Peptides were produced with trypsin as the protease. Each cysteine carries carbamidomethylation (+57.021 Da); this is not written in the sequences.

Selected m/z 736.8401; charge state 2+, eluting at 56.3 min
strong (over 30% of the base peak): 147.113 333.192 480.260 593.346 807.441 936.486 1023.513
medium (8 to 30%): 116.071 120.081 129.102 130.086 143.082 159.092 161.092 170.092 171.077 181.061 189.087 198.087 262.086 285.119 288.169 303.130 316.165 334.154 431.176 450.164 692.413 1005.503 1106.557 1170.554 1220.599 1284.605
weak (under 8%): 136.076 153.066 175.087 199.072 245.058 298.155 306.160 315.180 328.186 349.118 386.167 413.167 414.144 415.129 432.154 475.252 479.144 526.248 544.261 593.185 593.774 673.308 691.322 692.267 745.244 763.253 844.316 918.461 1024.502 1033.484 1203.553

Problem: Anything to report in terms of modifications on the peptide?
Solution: Yes, it has oxidation on M4.

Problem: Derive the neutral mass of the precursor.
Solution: Result 1471.666 Da; calc: (m/z − 1.00728) × 2.

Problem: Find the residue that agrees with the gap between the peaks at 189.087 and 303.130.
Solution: A gap of 114.043 fits asparagine (N), residue mass 114.043.

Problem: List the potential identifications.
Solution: STNM(+15.99)SEDVLFWK
Confidence: 99%

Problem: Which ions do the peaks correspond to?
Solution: 147.113 is y1, 333.192 is y2, 480.260 is y3, 593.346 is y4, 692.413 is y5, 807.441 is y6, 936.486 is y7, 1023.513 is y8, 1170.554 is y9, 1284.605 is y10, 189.087 is b2, 303.130 is b3, 450.164 is b4, 129.102 is y1-H2O, 130.086 is y1-NH3, 315.180 is y2-H2O, 316.165 is y2-NH3, 1005.503 is y8-H2O, 1106.557 is y9-CH4SO, 1220.599 is y10-CH4SO, 171.077 is b2-H2O, 285.119 is b3-H2O, 386.167 is b4-CH4SO, 432.154 is b4-H2O, 763.253 is b7-H2O, 161.092 is a2, 262.086 is NM(+15.99) internal, 306.160 is FW-CO internal, 328.186 is DVL internal, 334.154 is FW internal, 349.118 is NM(+15.99)S internal, 431.176 is SEDV internal, 475.252 is DVLF internal, 479.144 is M(+15.99)SED internal, 120.081 is imm. F, 159.092 is imm. W

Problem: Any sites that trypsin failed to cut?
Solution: No, none.